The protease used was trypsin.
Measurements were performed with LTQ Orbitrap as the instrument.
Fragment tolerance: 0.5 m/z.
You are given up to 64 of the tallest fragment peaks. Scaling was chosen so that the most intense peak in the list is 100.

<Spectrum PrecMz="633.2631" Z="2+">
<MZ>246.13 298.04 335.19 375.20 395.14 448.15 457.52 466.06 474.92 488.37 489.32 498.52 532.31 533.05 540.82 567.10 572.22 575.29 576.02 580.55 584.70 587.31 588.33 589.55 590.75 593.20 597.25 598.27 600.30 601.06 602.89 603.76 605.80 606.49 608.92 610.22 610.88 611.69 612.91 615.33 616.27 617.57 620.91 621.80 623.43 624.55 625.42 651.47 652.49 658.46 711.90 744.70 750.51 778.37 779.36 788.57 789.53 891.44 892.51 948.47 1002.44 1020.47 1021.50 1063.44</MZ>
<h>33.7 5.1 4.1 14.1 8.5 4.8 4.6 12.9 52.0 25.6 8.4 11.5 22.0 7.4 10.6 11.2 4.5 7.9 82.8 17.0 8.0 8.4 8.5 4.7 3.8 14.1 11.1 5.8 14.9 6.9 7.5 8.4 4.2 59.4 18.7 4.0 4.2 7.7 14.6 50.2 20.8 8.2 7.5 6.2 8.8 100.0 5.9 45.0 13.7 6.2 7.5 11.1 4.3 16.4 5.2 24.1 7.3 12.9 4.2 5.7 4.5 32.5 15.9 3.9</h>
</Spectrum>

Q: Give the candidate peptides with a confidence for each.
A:
* DSDC[+57.0215]HYLEAR 0.99

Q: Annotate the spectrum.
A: [(624.55, "precursor-H2O++"), (576.02, "y9++"), (474.92, "y7++"), (615.33, "b5"), (651.47, "y5"), (246.13, "y2"), (1020.47, "b8"), (488.37, "y4"), (788.57, "y6"), (532.31, "y8++"), (616.27, "b5 M+1"), (778.37, "b6"), (1021.50, "b8 M+1"), (375.20, "y3"), (652.49, "y5 M+1"), (891.44, "b7"), (597.25, "b5-H2O"), (489.32, "y4 M+1"), (587.31, "a5"), (789.53, "y6 M+1"), (948.47, "y7"), (779.36, "b6 M+1"), (1002.44, "b8-H2O"), (892.51, "b7 M+1")]